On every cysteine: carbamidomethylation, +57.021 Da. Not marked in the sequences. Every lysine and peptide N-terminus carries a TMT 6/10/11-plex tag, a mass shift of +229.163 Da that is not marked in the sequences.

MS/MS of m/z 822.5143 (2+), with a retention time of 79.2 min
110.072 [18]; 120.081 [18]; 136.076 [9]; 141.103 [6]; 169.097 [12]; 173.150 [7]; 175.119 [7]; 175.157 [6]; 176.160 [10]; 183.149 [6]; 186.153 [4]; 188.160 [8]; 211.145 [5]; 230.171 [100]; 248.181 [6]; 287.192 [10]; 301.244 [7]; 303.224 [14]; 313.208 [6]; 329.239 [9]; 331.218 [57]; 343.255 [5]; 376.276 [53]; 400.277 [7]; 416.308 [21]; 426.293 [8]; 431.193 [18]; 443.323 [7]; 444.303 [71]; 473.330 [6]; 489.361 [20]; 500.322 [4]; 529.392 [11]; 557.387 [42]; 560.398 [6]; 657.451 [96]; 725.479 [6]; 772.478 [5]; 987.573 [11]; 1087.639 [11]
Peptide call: TILPAFDPALK (prob. 0.99)
Intensity explained: 81%; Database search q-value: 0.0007; Protein: C->U-editing enzyme APOBEC-2 (Apobec2, Q9WV35); Termini: one end was not made by the enzyme; Residues the ladder does not order: P4-A5
Marked peaks: 120.081 -> imm. F, 141.103 -> int(PA-CO), 169.097 -> int(PA), 183.149 -> int(LP-CO), 211.145 -> int(LP), 230.171 -> cleaved tag, 303.224 -> a(1), 331.218 -> b(1), 376.276 -> y(1), 416.308 -> a(2), 426.293 -> b(2)-H2O, 431.193 -> int(PAFD), 444.303 -> b(2), 489.361 -> y(2), 529.392 -> a(3), 557.387 -> b(3), 560.398 -> y(3), 657.451 -> y(4), 725.479 -> b(5), 772.478 -> y(5), 987.573 -> b(7), 1087.639 -> y(8)

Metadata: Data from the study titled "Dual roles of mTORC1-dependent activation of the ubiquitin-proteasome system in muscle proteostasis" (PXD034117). The sample under study is from Mus musculus. Recorded for this sample: material: skeletal muscle. For digestion, trypsin was used. Recorded on Q Exactive HF.